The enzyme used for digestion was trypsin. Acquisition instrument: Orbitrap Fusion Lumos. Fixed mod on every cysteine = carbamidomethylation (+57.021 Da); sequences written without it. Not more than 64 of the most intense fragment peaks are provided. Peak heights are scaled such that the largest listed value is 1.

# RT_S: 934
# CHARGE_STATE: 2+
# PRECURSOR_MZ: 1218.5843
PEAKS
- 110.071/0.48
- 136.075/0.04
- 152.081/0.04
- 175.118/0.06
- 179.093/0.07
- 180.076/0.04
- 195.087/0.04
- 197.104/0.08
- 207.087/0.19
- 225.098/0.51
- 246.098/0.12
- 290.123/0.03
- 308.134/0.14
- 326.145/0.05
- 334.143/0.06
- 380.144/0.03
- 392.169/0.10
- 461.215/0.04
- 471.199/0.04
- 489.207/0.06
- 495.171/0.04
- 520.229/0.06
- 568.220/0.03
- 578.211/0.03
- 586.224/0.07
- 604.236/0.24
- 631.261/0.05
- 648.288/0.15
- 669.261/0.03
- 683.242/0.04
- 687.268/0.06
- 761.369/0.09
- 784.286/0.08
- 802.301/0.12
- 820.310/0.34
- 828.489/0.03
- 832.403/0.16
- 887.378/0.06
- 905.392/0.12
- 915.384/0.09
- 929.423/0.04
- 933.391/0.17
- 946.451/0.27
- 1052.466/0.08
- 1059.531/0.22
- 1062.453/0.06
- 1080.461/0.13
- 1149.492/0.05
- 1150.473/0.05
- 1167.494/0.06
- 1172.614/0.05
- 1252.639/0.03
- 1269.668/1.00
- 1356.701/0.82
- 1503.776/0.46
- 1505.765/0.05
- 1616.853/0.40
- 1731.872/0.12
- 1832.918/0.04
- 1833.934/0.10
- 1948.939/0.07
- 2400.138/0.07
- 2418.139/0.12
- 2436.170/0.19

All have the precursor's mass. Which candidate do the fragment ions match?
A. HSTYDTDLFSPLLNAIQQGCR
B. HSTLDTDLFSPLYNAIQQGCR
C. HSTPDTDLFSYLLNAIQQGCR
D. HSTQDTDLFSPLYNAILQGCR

A (HSTYDTDLFSPLLNAIQQGCR).

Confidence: 0.99
Peak identities:
175.118: y1 +R
392.169: y3 +GC
520.229: y4 +Q
648.288: y5 +Q
761.369: y6 +I
832.403: y7 +A
946.451: y8 +N
1059.531: y9 +L
1172.614: y10 +L
1269.668: y11 +P
1356.701: y12 +S
1503.776: y13 +F
1616.853: y14 +L
1731.872: y15 +D
1832.918: y16 +T
225.098: b2 +HS
326.145: b3 +T
489.207: b4 +Y
604.236: b5 +D
820.310: b7 +TD
933.391: b8 +L
1080.461: b9 +F
1167.494: b10 +S
631.261: y5-NH3
929.423: y8-NH3
1252.639: y11-NH3
207.087: b2-H2O
308.134: b3-H2O
471.199: b4-H2O
586.224: b5-H2O
687.268: b6-H2O
802.301: b7-H2O
915.384: b8-H2O
1062.453: b9-H2O
1149.492: b10-H2O
197.104: a2
461.215: a4
905.392: a8
1052.466: a9
380.144: internal TYD
495.171: internal YDTD
110.071: imm(H)
136.075: imm(Y)